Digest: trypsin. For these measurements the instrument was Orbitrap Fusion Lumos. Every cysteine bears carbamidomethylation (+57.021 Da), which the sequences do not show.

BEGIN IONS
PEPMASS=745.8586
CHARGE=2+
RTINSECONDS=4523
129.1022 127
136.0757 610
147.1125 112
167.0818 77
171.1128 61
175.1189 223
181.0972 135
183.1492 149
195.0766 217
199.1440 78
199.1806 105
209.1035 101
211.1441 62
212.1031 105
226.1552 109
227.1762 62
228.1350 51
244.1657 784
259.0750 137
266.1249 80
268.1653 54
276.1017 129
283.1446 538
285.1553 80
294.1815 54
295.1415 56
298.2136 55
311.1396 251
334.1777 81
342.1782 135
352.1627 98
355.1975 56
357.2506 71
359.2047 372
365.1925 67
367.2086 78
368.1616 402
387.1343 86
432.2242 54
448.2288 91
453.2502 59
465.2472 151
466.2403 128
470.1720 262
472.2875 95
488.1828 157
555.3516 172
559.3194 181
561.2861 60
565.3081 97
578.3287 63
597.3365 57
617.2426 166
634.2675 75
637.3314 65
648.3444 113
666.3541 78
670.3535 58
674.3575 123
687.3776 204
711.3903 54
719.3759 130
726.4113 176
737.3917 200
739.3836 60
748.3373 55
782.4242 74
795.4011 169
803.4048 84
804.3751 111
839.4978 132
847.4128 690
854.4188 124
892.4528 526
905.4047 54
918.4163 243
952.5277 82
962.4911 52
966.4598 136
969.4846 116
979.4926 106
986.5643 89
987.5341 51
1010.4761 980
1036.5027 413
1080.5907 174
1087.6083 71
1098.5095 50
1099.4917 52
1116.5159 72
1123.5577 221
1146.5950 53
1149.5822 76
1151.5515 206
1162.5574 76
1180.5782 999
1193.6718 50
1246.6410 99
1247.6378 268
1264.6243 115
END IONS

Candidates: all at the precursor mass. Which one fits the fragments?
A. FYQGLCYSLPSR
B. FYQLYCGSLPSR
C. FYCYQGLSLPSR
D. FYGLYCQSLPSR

Candidate D.

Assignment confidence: firm, 99%
Peak identities: 175.1189 is y1, 359.2047 is y3, 472.2875 is y4, 559.3194 is y5, 687.3776 is y6, 847.4128 is y7, 1010.4761 is y8, 1123.5577 is y9, 1180.5782 is y10, 311.1396 is b2, 368.1616 is b3, 342.1782 is y3-NH3, 670.3535 is y6-NH3, 1162.5574 is y10-H2O, 283.1446 is a2, 334.1777 is int. YGL, 136.0757 is imm Y